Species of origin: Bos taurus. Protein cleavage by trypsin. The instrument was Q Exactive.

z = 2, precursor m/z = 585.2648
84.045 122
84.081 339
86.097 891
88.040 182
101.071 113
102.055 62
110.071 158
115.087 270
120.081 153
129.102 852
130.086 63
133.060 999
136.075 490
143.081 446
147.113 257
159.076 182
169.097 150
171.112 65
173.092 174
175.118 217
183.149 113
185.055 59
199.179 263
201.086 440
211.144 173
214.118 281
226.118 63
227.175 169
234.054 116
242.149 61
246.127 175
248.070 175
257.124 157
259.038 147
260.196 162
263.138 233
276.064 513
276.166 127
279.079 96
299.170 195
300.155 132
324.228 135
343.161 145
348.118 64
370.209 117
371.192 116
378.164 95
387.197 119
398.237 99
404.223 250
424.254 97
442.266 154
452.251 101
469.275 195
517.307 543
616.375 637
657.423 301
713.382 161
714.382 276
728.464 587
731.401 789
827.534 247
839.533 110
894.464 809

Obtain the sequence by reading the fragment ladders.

The precursor at m/z 585.2648 with charge 2+ has a neutral mass of 1168.515 Da.

For the y series, read from the C-terminus and start from water plus a proton (19.018):
y1 175.118: +156.100 = R
y2 276.166: +101.048 = T
y3 404.223: +128.057 = Q
y4 517.307: +113.084 = L/I
y5 616.375: +99.068 = V
y6 731.401: +115.026 = D
y7 894.464: +163.063 = Y
The whole peptide (MH+) lies 275.06 above the last y ion, matching tentatively C(+57.02) + D, order unknown

Result: [gap 275.06]YDVLQTR, incomplete where a mass is shown. L = Leu or Ile.

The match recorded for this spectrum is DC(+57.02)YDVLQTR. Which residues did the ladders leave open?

DC(+57.02) weighs 275.058, for the gap of 275.06.
The whole peptide comes to 1168.518 Da, against 1168.515 measured.

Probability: 99%
Assignments:
- 84.05: Imm-Q-17
- 86.10: Imm-L/I
- 88.04: a1
- 101.07: Imm-Q
- 136.08: Imm-Y
- 175.12: y1
- 248.07: a2
- 276.06: b2
- 276.17: y2
- 378.16: internal YDV
- 387.20: y3-17
- 404.22: y3
- 442.27: internal VLQT
- 517.31: y4
- 616.38: y5
- 731.40: y6
- 894.46: y7